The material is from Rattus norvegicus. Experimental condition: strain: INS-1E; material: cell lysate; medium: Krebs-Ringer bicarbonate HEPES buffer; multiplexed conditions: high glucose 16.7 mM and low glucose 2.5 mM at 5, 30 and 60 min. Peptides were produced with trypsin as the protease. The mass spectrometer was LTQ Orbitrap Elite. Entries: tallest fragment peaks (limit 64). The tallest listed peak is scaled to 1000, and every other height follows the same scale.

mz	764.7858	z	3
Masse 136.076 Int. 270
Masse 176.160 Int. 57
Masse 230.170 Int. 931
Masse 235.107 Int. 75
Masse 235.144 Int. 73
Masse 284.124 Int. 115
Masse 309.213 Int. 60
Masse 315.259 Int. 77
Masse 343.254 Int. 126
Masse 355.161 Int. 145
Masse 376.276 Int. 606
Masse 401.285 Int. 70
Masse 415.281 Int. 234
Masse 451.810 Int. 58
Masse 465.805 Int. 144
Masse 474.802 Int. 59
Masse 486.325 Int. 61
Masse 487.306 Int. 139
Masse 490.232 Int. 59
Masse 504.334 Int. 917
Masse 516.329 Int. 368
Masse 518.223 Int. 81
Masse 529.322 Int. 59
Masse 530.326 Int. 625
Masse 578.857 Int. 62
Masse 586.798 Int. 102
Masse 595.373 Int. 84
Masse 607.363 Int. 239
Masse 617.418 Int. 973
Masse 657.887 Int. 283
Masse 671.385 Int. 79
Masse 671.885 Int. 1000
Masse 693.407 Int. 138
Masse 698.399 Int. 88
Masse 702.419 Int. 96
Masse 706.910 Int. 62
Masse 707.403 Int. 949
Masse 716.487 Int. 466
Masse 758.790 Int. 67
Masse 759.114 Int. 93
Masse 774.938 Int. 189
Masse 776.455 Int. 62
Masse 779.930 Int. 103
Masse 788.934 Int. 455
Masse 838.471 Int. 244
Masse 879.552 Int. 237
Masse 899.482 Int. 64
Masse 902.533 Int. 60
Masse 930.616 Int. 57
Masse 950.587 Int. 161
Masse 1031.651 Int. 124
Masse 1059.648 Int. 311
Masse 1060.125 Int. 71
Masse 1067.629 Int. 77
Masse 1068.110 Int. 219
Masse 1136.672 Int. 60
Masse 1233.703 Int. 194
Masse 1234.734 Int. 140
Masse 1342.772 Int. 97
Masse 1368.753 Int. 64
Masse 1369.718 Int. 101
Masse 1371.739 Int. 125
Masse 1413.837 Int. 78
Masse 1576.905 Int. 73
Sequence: [TMT6plex]-LK[TMT6plex]ETEPGEAYVIQK[TMT6plex] (prob. 99%)
PTMs: a TMT 6/10/11-plex tag on the N-terminus, a TMT 6/10/11-plex tag on K2 and a TMT 6/10/11-plex tag on K14
Chemical formula: C96[13C]12H177N20[15N]3O30
Precursor mass error: +0.5 ppm
Intensity explained: 77%
Cleavages seen: 12 of 13
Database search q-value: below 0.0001
Residues the ladder does not order: K2-E3
Labelled peaks: imm Y = 136.08; tag ion = 230.17; internal-AY = 235.11; internal-EPG = 284.12; y3++ = 309.21; a1 = 315.26; b1 = 343.25; internal-PGEA = 355.16; y1 = 376.28; b3++ = 415.28; b4++ = 465.81; y2-H2O = 486.33; y2-NH3 = 487.31; y2 = 504.33; internal-PGEAY = 518.22; b5++ = 530.33; b6++ = 578.86; b7++ = 607.36; y3 = 617.42; b8++ = 671.89; b9-H2O++ = 698.40; b9++ = 707.40; y4 = 716.49; precursor-NH3+++ = 759.11; b10-H2O++ = 779.93; b10++ = 788.93; b11++ = 838.47; y5 = 879.55; y6 = 950.59; a5 = 1031.65; b5 = 1059.65; y9 = 1233.70; b8 = 1342.77